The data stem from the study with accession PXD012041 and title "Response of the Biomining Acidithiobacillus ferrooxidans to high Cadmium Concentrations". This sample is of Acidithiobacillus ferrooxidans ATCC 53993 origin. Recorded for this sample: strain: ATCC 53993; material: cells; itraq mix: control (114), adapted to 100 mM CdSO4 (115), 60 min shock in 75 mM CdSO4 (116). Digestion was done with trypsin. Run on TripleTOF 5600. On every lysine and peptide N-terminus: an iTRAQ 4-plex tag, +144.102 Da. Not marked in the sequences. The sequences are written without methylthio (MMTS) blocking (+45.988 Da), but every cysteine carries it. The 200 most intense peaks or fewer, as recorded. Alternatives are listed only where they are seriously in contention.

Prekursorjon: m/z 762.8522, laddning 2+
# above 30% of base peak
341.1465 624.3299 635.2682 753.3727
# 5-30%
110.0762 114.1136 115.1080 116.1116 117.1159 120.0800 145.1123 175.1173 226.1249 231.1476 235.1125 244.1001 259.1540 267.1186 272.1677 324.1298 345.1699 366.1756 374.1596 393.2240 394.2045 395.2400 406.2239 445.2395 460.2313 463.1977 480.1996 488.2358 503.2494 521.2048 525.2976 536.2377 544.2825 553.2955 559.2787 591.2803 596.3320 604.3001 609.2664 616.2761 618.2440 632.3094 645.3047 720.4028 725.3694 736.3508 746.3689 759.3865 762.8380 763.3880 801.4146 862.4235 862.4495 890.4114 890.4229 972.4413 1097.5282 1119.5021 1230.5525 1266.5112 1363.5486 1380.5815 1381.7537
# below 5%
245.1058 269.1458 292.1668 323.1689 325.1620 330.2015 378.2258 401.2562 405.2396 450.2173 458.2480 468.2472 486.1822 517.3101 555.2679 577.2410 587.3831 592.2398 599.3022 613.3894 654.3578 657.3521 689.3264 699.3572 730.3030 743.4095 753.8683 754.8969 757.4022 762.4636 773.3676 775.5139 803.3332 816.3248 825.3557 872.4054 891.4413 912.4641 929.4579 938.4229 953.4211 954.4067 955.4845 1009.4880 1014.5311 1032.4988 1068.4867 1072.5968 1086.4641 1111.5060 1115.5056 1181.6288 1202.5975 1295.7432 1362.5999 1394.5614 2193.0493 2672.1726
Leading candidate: NFFAEHPQDFE (0.99)
Modified residues: only the fixed ones
Precursor error: +6.3 ppm
Intensity explained: 40%
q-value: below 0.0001
Protein: Riboflavin biosynthesis protein (DN052_05500, A0A2W1KTC2)
Species: Acidithiobacillus ferrooxidans
Observed mass: 1523.690 Da
Residues whose order the peaks leave open: P7-F10
Fragment assignments: b5 (753.3727), b4 (624.3299), y5 (635.2682), internal PQD (341.1465), b2 (406.2239), b3 (553.2955), b1 (259.1540), tag reporter (115.1080), b6 (890.4229), a3 (525.2976), tag reporter (116.1116), tag reporter (117.1159), b5-NH3 (736.3508), y5-NH3 (618.2440), b8-H2O (1097.5282), tag reporter (114.1136), imm F (120.0800), a4 (596.3320), b10²⁺ (689.3264), a2 (378.2258), y8-H2O (954.4067)